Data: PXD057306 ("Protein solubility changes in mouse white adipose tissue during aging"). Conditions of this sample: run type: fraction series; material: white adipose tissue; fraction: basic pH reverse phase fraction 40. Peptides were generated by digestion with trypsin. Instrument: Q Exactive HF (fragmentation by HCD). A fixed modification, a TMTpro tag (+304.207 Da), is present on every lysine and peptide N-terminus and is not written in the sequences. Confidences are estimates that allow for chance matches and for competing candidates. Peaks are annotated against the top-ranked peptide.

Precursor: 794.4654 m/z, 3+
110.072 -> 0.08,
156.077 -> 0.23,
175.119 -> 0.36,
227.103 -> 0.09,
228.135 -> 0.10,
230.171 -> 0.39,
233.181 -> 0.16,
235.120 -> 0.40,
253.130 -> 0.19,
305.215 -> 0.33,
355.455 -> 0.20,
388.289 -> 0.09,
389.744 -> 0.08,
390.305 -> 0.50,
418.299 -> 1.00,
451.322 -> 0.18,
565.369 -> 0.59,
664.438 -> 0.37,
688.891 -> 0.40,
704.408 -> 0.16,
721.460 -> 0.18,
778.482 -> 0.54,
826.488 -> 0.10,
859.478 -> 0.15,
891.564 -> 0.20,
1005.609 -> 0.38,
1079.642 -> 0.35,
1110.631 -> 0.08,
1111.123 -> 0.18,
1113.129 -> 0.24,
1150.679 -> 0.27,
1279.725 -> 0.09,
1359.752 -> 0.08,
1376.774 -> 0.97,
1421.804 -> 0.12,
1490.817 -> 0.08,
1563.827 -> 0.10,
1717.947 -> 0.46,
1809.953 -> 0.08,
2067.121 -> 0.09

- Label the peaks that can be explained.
  175.119 (y1 +R), 1079.642 (y6), 1150.679 (y7 +A), 1279.725 (y8 +E), 1376.774 (y9 +P), 688.891 (y9^2), 1490.817 (y10 +N), 1717.947 (y13 +GGL), 859.478 (y13^2), 418.299 (b1 +I), 565.369 (b2 +F), 664.438 (b3 +V), 721.460 (b4 +G), 778.482 (b5 +G), 891.564 (b6 +L), 1005.609 (b7 +N), 1359.752 (y9-NH3), 390.305 (a1), 227.103 (internal PE), 228.135 (internal LN), 305.215 (cleaved tag)

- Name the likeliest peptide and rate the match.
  {"IFVGGLNPEATEEKIR": "99%"}

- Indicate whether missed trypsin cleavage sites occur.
  1, after K14.

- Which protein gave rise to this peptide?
  Heterogeneous nuclear ribonucleoprotein A/B (Hnrnpab, Q99020), residues 161 to 176.

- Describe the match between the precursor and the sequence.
  A theoretical m/z of 794.4610 puts the error at +5.6 ppm.